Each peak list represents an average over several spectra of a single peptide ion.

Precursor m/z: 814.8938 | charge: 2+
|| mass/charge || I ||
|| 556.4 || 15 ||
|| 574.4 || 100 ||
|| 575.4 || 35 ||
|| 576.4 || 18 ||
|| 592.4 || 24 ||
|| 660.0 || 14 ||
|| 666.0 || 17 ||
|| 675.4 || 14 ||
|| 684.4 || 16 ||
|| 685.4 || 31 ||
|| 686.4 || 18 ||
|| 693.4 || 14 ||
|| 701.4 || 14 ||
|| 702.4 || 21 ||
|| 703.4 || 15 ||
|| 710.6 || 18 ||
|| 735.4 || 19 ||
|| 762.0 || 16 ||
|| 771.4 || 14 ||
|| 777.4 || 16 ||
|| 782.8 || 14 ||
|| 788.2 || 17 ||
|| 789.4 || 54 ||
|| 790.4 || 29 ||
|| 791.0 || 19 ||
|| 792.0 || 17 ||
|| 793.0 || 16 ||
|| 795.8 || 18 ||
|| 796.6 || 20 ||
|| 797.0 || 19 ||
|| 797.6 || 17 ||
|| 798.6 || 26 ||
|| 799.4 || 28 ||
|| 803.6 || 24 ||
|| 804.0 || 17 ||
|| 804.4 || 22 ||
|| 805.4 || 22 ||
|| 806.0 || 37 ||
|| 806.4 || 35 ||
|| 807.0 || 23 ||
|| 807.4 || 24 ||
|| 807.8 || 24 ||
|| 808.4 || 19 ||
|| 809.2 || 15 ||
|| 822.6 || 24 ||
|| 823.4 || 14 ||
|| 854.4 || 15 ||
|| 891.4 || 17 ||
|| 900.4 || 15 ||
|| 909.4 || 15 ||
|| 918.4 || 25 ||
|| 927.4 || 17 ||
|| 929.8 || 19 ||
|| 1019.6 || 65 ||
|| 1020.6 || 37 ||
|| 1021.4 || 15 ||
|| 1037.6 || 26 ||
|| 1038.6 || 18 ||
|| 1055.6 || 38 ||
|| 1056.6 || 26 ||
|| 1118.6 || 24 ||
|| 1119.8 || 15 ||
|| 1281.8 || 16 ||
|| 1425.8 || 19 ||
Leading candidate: FTVYVTESQPDSAGK
Conf.: 0.99
Modifications: none
Calculated monoisotopic mass: 1627.7730 Da
Intensity explained: 48%
Residues the ladder does not order: F1-V3, P10-A13, G14-K15
What each peak is: [(574.4, "y(6)"), (575.4, "y(6) 13C"), (592.4, "b(5)-H2O"), (684.4, "y(7)-H2O"), (685.4, "y(7)-NH3"), (686.4, "y(7)-NH3 13C"), (693.4, "b(6)-H2O"), (702.4, "y(7)"), (771.4, "y(8)-H2O"), (789.4, "y(8)"), (790.4, "y(8) 13C"), (806.0, "precursor-H2O^2"), (909.4, "b(8)-H2O"), (918.4, "y(9)"), (1019.6, "y(10)"), (1020.6, "y(10) 13C"), (1037.6, "b(9)-H2O"), (1038.6, "b(9)-H2O 13C"), (1055.6, "b(9)"), (1056.6, "b(9) 13C"), (1118.6, "y(11)"), (1281.8, "y(12)"), (1425.8, "b(13)")]

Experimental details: The sample under study is from Danio rerio. The method of fragmentation was CID. Fragments were measured at unit resolution, so match them within 0.5 m/z.